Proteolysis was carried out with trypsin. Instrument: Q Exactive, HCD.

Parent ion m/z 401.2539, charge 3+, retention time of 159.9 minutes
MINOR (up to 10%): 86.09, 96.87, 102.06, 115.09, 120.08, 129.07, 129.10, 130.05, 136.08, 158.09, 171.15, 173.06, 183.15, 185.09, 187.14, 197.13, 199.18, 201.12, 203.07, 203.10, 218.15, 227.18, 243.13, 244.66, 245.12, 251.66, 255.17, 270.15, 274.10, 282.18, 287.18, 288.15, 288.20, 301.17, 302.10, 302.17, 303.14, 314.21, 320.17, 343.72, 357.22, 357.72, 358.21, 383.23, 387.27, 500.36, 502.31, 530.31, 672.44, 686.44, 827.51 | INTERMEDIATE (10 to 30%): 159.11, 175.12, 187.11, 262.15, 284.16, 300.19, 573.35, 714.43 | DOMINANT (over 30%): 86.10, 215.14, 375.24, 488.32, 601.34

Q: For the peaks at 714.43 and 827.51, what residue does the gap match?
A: A gap of 113.08 fits leucine or isoleucine (L/I), residue mass 113.08.

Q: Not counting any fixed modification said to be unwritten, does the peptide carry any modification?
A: No modifications to list.

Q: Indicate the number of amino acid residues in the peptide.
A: Residue count: 10.

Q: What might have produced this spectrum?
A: YRPLALLLSR (0.99)

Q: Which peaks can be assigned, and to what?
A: immonium L/I (86.10), y3 (375.24), y4 (488.32), b6 (714.43), y2 (262.15), y1 (175.12), a6 (686.44), int(LL-CO) (199.18), b4 (530.31), int(PLA) (282.18), y2-NH3 (245.12), int(LL) (227.18), b7 (827.51), b2 (320.17), int(LLS) (314.21), b2-NH3 (303.14), y3-H2O (357.22), y3-NH3 (358.21), b6^2 (357.72), y1-NH3 (158.09), y4^2 (244.66), int(LS) (201.12), immonium Y (136.08), a4 (502.31), y6 (672.44)

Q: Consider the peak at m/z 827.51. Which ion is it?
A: The peak at m/z 827.51 belongs to b7, i.e. the first 7 residues (YRPLALL), charge 1+.

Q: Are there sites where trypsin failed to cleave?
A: The peptide contains none.

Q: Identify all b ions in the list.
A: b2, b4, b6 and b7.